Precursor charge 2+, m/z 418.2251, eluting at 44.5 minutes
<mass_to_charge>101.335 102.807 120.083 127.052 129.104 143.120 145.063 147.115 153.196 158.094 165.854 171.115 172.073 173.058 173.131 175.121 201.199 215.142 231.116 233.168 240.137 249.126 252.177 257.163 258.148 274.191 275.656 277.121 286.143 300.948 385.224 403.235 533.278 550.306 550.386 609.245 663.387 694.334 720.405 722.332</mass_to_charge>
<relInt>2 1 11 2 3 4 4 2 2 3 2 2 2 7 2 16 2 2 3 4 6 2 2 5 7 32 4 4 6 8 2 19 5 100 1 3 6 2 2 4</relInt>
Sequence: DGIFEVR
Certainty: high, 99%
Alternatives: none close
Mods: none | Molecular formula: C37H58N10O12 | Calculated mass: 834.4236 Da | Mass error: +14.4 ppm | Bond coverage: 5 of 6 | Measured neutral mass: 834.436 Da | Residues whose order the peaks leave open: D1-G2
Peak annotations:
* 175.121 = y1
* 274.191 = y2
* 403.235 = y3
* 550.306 = y4
* 275.656 = y4^2+
* 663.387 = y5
* 173.058 = b2
* 286.143 = b3
* 158.094 = y1-NH3
* 257.163 = y2-NH3
* 385.224 = y3-H2O
* 533.278 = y4-NH3
* 145.063 = a2
* 258.148 = a3
* 143.120 = internal-GI-CO
* 171.115 = internal-GI
* 249.126 = internal-FE-CO
* 277.121 = internal-FE
* 120.083 = Imm-F

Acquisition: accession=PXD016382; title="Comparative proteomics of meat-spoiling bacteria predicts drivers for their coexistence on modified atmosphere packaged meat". Digestion of the proteins employed trypsin. Measured on Q Exactive HF-X (HCD).